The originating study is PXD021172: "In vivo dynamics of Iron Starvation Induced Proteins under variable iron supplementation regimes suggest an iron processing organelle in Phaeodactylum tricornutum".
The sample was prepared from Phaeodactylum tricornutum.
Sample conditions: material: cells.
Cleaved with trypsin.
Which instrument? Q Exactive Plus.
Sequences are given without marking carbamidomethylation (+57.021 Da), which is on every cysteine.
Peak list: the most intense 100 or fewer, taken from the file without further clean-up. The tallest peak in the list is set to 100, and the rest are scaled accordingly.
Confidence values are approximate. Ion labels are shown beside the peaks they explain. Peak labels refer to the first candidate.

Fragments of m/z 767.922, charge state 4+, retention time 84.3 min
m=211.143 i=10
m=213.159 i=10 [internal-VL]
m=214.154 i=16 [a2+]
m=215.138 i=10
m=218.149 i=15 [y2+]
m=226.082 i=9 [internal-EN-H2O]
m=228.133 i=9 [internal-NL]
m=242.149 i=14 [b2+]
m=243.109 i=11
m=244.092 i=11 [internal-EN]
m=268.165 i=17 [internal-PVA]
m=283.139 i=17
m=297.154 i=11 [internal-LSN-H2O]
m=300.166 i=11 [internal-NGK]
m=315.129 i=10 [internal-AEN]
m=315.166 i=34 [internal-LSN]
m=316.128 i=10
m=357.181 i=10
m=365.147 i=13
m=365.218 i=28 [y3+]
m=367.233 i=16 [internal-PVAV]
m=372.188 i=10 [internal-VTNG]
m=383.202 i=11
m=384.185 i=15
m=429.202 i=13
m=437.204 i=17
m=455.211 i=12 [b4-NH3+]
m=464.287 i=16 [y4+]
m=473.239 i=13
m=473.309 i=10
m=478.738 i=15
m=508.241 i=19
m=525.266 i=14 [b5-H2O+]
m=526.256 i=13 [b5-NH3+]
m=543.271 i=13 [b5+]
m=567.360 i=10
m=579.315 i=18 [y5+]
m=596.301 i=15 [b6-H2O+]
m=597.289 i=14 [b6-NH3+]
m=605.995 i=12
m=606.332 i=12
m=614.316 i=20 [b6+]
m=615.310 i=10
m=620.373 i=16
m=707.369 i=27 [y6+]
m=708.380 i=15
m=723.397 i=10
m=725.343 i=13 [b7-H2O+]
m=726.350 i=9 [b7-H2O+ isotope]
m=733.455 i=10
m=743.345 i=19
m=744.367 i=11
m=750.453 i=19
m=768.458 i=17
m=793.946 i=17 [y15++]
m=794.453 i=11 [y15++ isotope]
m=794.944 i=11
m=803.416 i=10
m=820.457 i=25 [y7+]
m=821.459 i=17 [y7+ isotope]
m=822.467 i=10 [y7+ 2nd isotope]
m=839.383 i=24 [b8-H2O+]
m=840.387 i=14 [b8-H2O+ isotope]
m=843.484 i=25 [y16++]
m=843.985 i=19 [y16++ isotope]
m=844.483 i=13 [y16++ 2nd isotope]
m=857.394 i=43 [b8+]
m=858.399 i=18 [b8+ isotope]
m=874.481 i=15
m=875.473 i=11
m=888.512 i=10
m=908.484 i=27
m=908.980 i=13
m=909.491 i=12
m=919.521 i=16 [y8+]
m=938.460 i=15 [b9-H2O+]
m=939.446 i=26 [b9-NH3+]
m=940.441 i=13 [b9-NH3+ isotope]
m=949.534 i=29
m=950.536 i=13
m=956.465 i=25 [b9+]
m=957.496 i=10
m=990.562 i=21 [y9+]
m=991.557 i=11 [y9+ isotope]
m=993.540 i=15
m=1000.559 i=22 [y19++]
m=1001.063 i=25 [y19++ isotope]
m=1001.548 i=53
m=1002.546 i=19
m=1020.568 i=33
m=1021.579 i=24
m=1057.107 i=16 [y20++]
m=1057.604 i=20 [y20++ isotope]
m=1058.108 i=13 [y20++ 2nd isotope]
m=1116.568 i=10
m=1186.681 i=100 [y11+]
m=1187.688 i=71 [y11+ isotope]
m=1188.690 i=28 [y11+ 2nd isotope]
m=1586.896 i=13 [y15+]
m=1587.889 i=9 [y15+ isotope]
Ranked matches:
#1 QLETAAENVLSNLVTNGKPVAVLQDVFAK, 99%
Modifications: none | Molecular formula: C136H226N36O44 | Intensity explained: 62% | Bonds covered: 17 of 28 | Protein: Uncharacterized protein (PHATRDRAFT_47811, B7G500) | Taxon: Phaeodactylum tricornutum | Neutral mass: 3067.659 Da | Order not fixed by the main ion series: Q1-L2, E3-A5, E7-N8, S11-L13, T15-K18, P19-V20, A28-K29